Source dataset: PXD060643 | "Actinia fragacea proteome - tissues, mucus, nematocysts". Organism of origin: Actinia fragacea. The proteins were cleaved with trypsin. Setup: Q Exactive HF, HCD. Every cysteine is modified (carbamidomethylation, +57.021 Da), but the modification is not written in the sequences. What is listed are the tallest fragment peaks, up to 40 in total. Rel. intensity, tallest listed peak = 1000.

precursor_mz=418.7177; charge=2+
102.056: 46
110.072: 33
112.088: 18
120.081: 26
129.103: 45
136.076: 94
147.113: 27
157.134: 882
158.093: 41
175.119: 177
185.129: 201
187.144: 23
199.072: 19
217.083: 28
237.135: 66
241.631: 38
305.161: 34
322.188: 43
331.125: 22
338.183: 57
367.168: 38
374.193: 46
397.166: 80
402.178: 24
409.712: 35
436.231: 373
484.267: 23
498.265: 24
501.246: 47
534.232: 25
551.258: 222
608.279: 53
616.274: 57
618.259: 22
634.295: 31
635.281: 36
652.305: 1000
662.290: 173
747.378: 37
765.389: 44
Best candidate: ALTDNFR
Confidence: 99%
PTMs: none; Cleavages seen: 6 of 6; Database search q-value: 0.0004; Order not shown by the fragments: none
Assigned peaks:
102.056: 46 (unassigned)
110.072: 33 (unassigned)
112.088: 18 (immonium R-NH3)
120.081: 26 (immonium F)
129.103: 45 (unassigned)
136.076: 94 (unassigned)
147.113: 27 (unassigned)
157.134: 882 (a2)
158.093: 41 (y1-NH3)
175.119: 177 (y1)
185.129: 201 (b2)
187.144: 23 (unassigned)
199.072: 19 (int TD-H2O)
217.083: 28 (int TD)
237.135: 66 (unassigned)
241.631: 38 (unassigned)
305.161: 34 (y2-NH3)
322.188: 43 (y2)
331.125: 22 (int TDN)
338.183: 57 (unassigned)
367.168: 38 (unassigned)
374.193: 46 (y6-H2O 2+)
397.166: 80 (unassigned)
402.178: 24 (unassigned)
409.712: 35 (prec-H2O 2+)
436.231: 373 (y3)
484.267: 23 (unassigned)
498.265: 24 (unassigned)
501.246: 47 (unassigned)
534.232: 25 (y4-NH3)
551.258: 222 (y4)
608.279: 53 (unassigned)
616.274: 57 (unassigned)
618.259: 22 (unassigned)
634.295: 31 (y5-H2O)
635.281: 36 (y5-NH3)
652.305: 1000 (y5)
662.290: 173 (unassigned)
747.378: 37 (y6-H2O)
765.389: 44 (y6)